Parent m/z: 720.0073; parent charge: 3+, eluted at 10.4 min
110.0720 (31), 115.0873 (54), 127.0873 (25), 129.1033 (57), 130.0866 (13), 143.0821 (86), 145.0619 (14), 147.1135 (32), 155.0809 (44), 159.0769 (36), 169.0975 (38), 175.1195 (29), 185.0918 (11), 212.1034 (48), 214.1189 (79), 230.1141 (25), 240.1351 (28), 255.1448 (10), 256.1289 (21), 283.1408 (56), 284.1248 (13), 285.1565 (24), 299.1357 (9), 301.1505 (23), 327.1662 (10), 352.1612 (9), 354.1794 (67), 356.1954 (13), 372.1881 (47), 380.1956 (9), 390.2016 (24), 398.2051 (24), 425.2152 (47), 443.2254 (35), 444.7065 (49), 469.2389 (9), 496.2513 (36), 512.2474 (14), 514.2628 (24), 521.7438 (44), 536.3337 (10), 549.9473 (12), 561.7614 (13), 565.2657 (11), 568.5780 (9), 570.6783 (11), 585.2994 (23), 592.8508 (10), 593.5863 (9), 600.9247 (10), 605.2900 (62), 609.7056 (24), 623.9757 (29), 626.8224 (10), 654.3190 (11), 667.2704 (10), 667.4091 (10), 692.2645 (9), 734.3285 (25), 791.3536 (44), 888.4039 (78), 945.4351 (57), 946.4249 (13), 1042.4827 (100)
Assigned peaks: 1042.4827 [y12], 143.0821 [b2], 214.1189 [b3], 888.4039 [y10], 354.1794 [b5-H2O], 605.2900 [y7], 945.4351 [y11], 129.1033 [y1-H2O], 115.0873 [a2], 444.7065 [y10++], 212.1034 [int. GPG], 372.1881 [b5], 425.2152 [b6-H2O], 791.3536 [y9], 155.0809 [int. PG], 521.7438 [y12++], 496.2513 [b7-H2O], 159.0769 [int. AS], 443.2254 [b6], 147.1135 [y1], 734.3285 [y8], 230.1141 [int. AAS], 127.0873 [int. PG-CO], 514.2628 [b7], 390.2016 [y4], 285.1565 [b4], 585.2994 [b8], 301.1505 [int. AAAS], 145.0619 [int. SG], 130.0866 [y1-NH3], 284.1248 [int. PGE], 565.2657 [y13++], 185.0918 [int. SP], 299.1357 [int. GSPG]
Interpretation: AAAASAAAASAASGSPGPGEGSAGGEK
Assignment confidence: 99%
Next best: none
PTMs: none
Formula: C86H140N28O37
Precursor mass error: +3.1 ppm
Matched intensity: 73%
Bonds covered: 16 of 26
Species: Homo sapiens
Observed mass: 2157.000 Da

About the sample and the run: Material from Homo sapiens was analysed. Fragmented using HCD.